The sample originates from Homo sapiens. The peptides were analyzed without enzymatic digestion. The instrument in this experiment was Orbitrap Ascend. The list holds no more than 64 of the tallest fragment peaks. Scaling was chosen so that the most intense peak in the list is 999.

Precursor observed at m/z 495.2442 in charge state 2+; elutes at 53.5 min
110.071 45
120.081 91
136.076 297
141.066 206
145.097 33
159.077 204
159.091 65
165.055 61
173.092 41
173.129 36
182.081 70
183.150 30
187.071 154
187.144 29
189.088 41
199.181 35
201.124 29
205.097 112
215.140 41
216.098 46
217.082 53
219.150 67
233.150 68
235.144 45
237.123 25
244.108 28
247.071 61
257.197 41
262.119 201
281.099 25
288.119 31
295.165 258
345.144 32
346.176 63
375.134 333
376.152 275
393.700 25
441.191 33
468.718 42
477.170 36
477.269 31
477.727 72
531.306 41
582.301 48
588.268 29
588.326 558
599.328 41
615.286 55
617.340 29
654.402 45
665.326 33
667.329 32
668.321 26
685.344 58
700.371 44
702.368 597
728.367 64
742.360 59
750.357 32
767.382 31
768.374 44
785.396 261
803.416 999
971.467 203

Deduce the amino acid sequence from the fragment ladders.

The precursor m/z of 495.2442 at charge 2+ translates to a neutral mass of 988.474 Da.

We read the y series from the C-terminus, starting from water plus a proton (19.018):
y1 205.097: +186.079 = W
y2 262.119: +57.022 = G
y4 531.306: +269.187 = perhaps L/I + R (order unknown)
y5 588.326: +57.020 = G
y6 702.368: +114.042 = N
y7 803.416: +101.048 = T
Subtracting the last y ion from MH+: 186.07 = perhaps W, or A + D, or E + G (order unknown)

b ions in order from the N-terminus, measured from a proton (1.007):
b? 187.071: +186.064 = perhaps W, or A + D, or E + G (order unknown)
b? 288.119: +101.048 = T
b? 615.286: +327.167 = an unassigned stretch
b? 728.367: +113.081 = L/I
b? 785.396: +57.029 = G
MH+ less water exceeds the last b ion by 186.07, corresponding to W

Across the two ladders, b 615.286 to the complement of y 531.306: 156.10 = R

Sequence with mass gaps: (186.064 Da)TNGRLGW. I and L are not distinguished.

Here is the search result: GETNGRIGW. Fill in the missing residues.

- GE: calculated 186.064, observed 186.064
The peptide's calculated mass is 988.473 Da.

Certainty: 99%
Fragment ions:
  159.077 a2
  159.091 Imm-W
  187.071 b2
  205.097 y1
  216.098 internal-TN
  244.108 y2-H2O
  262.119 y2
  288.119 b3
  393.700 y7-NH3²⁺
  531.306 y4
  588.326 y5
  615.286 b6
  685.344 y6-NH3
  700.371 a7
  702.368 y6
  728.367 b7
  767.382 b8-H2O
  785.396 b8
  803.416 y7